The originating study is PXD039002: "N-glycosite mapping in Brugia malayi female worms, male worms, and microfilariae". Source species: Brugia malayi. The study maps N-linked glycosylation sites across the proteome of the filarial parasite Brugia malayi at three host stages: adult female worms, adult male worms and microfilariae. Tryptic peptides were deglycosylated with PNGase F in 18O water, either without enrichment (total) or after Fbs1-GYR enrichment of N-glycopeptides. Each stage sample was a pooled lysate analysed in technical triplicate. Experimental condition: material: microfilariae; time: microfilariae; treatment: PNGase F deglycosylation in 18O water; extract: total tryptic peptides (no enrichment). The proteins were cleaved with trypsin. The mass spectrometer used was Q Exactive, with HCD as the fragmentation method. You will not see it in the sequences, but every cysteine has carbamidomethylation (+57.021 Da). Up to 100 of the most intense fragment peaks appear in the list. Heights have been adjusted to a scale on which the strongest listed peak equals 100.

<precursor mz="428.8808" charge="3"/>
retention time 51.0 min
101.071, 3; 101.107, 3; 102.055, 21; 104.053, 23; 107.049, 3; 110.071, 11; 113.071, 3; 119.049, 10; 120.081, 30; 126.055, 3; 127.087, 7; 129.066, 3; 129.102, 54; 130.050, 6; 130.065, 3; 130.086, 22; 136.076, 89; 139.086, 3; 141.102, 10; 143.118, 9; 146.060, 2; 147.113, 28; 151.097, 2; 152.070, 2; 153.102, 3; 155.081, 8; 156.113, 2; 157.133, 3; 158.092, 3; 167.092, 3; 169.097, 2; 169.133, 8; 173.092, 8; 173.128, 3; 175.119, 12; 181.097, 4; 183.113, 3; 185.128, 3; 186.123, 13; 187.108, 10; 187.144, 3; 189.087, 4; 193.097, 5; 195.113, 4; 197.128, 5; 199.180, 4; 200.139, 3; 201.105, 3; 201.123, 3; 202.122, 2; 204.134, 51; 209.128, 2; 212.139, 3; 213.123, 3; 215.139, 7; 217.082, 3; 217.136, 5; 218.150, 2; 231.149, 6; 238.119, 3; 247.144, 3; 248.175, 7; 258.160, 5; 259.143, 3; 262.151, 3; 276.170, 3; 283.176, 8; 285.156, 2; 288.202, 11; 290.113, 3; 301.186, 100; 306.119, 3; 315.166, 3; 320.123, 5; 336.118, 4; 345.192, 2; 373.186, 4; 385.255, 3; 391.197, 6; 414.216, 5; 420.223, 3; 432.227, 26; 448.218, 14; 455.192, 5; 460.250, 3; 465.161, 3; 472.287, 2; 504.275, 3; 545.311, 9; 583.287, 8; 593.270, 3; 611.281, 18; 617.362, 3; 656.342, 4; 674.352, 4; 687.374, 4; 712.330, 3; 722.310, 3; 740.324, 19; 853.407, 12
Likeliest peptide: KFDGYEIMPGK
Estimated probability: 0.99
Next best: nothing close
Elemental formula: C59H89N13O17S | Calculated monoisotopic mass: 1283.6220 Da | Precursor error: -1.1 ppm | Share of listed intensity explained: 72% | Cleavages seen: 9 of 10 | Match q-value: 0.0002 | Protein: BMA-HRP-2, isoform a (Bma-hrp-2, A0A0I9NB42) | Position in protein: 353-363 | Neutral mass: 1283.621 Da | Residues whose order the peaks leave open: K1-F2
Matched peaks:
| m/z | ion |
|---|---|
| 301.186 | y3 |
| 136.076 | imm. Y |
| 129.102 | y1-H2O |
| 204.134 | y2 |
| 120.081 | imm. F |
| 147.113 | y1 |
| 432.227 | y4 |
| 104.053 | imm. M |
| 130.086 | y1-NH3 |
| 102.055 | imm. E |
| 740.324 | b6 |
| 611.281 | b5 |
| 448.218 | b4 |
| 186.123 | y2-H2O |
| 853.407 | b7 |
| 187.108 | y2-NH3 |
| 545.311 | y5 |
| 583.287 | a5 |
| 155.081 | internal PG |
| 283.176 | y3-H2O |
| 127.087 | internal PG-CO |
| 248.175 | a2 |
| 391.197 | b3 |
| 414.216 | y4-H2O |
| 320.123 | internal FDG |
| 258.160 | b2-H2O |
| 656.342 | y6-H2O |
| 674.352 | y6 |
| 373.186 | b3-H2O |
| 336.118 | internal DGY |
| 465.161 | internal DGYE |
| 420.223 | a4 |
| 722.310 | b6-H2O |
| 593.270 | b5-H2O |
| 276.170 | b2 |
| 712.330 | a6 |
| 101.107 | a1 |
| 259.143 | b2-NH3 |
| 151.097 | y3(2+) |